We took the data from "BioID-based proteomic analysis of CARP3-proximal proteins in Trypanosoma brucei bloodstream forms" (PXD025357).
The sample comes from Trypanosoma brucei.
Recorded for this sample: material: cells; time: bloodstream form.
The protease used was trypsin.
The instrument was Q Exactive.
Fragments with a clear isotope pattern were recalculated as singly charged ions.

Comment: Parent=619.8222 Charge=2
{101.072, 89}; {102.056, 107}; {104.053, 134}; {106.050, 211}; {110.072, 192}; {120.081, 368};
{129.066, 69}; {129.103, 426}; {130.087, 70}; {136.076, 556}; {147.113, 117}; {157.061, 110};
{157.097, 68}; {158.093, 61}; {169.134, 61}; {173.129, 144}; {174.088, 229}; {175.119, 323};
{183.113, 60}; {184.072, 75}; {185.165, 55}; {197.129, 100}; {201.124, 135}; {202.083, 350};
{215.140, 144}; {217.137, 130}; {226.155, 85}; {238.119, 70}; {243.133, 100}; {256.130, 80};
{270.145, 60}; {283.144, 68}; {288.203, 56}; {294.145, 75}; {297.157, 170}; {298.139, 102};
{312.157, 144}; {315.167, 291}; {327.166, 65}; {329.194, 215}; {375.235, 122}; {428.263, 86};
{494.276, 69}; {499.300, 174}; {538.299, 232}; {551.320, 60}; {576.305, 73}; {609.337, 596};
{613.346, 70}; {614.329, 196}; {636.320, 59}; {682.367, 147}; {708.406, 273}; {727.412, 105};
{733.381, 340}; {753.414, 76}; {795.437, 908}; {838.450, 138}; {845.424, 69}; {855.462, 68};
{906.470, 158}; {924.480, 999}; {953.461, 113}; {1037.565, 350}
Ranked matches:
* NSLESVAYSLR [99%]
Mods: none
Chemical formula: C53H87N15O19
Bonds covered: 9 of 10
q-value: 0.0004
Observed mass: 1237.630 Da
Annotation: 102.056 is imm(E); 136.076 is imm(Y); 158.093 is y1-NH3; 173.129 is int(SL-CO); 174.088 is a2; 175.119 is y1; 183.113 is int(SL-H2O); 184.072 is b2-H2O; 201.124 is int(SL); 202.083 is b2; 215.140 is int(LE-CO); 243.133 is int(LE); 288.203 is y2; 297.157 is b3-H2O; 298.139 is b3-NH3; 315.167 is b3; 375.235 is y3; 538.299 is y4; 609.337 is y5; 708.406 is y6; 795.437 is y7; 906.470 is y8-H2O; 924.480 is y8; 1037.565 is y9